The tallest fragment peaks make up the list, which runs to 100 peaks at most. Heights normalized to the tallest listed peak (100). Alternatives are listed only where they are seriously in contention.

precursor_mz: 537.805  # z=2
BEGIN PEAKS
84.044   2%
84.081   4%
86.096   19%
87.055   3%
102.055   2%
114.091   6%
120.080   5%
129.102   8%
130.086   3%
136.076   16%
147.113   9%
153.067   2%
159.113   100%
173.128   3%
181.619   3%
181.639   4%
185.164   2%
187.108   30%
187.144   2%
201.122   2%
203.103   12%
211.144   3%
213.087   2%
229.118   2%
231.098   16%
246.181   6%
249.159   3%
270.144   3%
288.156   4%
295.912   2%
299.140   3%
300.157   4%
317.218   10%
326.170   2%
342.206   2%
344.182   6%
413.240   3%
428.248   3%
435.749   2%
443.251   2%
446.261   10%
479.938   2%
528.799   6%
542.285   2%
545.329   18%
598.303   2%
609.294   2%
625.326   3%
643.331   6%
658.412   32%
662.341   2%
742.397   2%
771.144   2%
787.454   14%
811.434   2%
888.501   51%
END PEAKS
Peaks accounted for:
m/z 147.113: y1
m/z 246.181: y2
m/z 317.218: y3
m/z 446.261: y4
m/z 545.329: y5
m/z 658.412: y6
m/z 787.454: y7
m/z 888.501: y8
m/z 187.108: b2
m/z 288.156: b3
m/z 129.102: y1-H2O
m/z 130.086: y1-NH3
m/z 428.248: y4-H2O
m/z 435.749: y8-H2O²⁺
m/z 270.144: b3-H2O
m/z 159.113: a2
m/z 528.799: precursor-H2O²⁺
m/z 173.128: VT-CO internal
m/z 201.122: VT internal
m/z 203.103: TE-CO internal
m/z 213.087: TE-H2O internal
m/z 229.118: VE internal
m/z 231.098: TE internal
m/z 300.157: VEA internal
m/z 326.170: TEL-H2O internal
m/z 344.182: TEL internal
m/z 413.240: LVEA internal
m/z 443.251: VTEL internal
m/z 84.044: immonium E-H2O
m/z 84.081: immonium K-NH3
m/z 86.096: immonium L/I
m/z 102.055: immonium E
Proposed sequence: SVTELVEAVK (high)
Elemental formula: C47H83N11O17
Cleavages seen: 8 of 9
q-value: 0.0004
Cleavage: one end was not made by the enzyme
Stretches of unproven order: S1-V2

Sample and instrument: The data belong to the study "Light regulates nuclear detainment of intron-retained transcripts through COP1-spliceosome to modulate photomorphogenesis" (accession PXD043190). The specimen is from Arabidopsis thaliana. For digestion, trypsin was used. Mass spectrometer Orbitrap Fusion, fragmentation HCD.